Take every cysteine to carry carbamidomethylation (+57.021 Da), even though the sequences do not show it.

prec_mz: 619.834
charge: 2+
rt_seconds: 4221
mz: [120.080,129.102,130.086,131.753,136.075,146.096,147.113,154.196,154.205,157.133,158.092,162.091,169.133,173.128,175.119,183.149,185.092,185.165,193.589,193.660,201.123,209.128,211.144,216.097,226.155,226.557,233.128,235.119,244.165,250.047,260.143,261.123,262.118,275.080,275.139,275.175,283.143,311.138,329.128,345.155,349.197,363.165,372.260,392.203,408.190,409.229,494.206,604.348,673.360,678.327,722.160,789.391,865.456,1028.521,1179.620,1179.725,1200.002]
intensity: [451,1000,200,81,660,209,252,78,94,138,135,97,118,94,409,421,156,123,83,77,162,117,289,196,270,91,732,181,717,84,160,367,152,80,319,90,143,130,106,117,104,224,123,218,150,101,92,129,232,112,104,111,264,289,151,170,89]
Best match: LPYFNTMKPK (0.99)
Modifications: none | Chemical formula: C59H91N13O14S | Monoisotopic mass: 1237.6529 Da | Explained intensity: 47% | Backbone bonds with an ion: 6 of 9 | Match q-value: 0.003 | Precursor neutral mass: 1237.653 Da
Interpreted peaks: y1 at 147.113, y2 at 244.165, y3 at 372.260, y5 at 604.348, y7 at 865.456, y8 at 1028.521, b2 at 211.144, y1-H2O at 129.102, y1-NH3 at 130.086, y2-H2O at 226.155, a2 at 183.149, int. FNT-H2O at 345.155, int. FNT at 363.165, int. PYF at 408.190, int. FNTM at 494.206, imm F at 120.080, imm Y at 136.075

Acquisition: The analysed material came from Homo sapiens. The study characterises S656, a molecular glue degrader that drives CRL4-dependent degradation of cyclin K, found in a phenotypic screen of primary acute myeloid leukemia specimens. Whole-proteome mass spectrometry compared OCI-AML5 cells treated for 5 hours with 8 µM S656 or DMSO vehicle in biological triplicate. Experimental condition: strain: OCI-AML5; material: cells. Proteins were proteolysed with trypsin. Spectra were acquired by HCD fragmentation; the instrument was Q Exactive HF.